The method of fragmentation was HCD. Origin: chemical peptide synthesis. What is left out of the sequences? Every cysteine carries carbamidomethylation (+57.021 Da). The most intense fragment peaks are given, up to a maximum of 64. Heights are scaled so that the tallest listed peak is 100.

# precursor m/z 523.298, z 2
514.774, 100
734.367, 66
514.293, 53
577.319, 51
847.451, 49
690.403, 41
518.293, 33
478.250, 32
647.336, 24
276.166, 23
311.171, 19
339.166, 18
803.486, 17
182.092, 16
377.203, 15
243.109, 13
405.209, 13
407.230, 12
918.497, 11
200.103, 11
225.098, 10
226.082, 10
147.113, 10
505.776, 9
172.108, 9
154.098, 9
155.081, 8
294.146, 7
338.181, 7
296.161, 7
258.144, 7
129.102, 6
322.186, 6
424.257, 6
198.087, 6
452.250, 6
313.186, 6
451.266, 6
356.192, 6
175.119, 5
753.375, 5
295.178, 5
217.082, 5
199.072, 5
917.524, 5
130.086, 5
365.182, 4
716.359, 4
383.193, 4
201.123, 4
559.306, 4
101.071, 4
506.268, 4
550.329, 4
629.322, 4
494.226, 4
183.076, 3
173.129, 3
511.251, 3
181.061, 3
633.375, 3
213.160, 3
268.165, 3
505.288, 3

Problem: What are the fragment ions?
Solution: 101.071 -> a_1, 129.102 -> y_1-H2O, 130.086 -> y_1-NH3, 147.113 -> y_1, 225.098 -> b_2-H2O, 226.082 -> b_2-NH3, 243.109 -> b_2, 258.144 -> y_2-H2O, 338.181 -> b_3-H2O, 339.166 -> b_3-NH3, 356.192 -> b_3, 377.203 -> y_3, 451.266 -> b_4-H2O, 452.250 -> b_4-NH3, 478.250 -> y_4, 514.293 -> prec-H2O++, 550.329 -> b_5-H2O, 559.306 -> y_5-H2O, 577.319 -> y_5, 690.403 -> y_6, 803.486 -> y_7, 917.524 -> y_8

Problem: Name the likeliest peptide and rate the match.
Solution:
1. QNIIVTTEK, probability 99%
Probably mixed in: QALSEIETR (2+, m/z 523.78): 175.119 -> y_1, 200.103 -> b_2, 276.166 -> y_2, 313.186 -> b_3, 405.209 -> y_3, 518.293 -> y_4, 647.336 -> y_5, 734.367 -> y_6, 847.451 -> y_7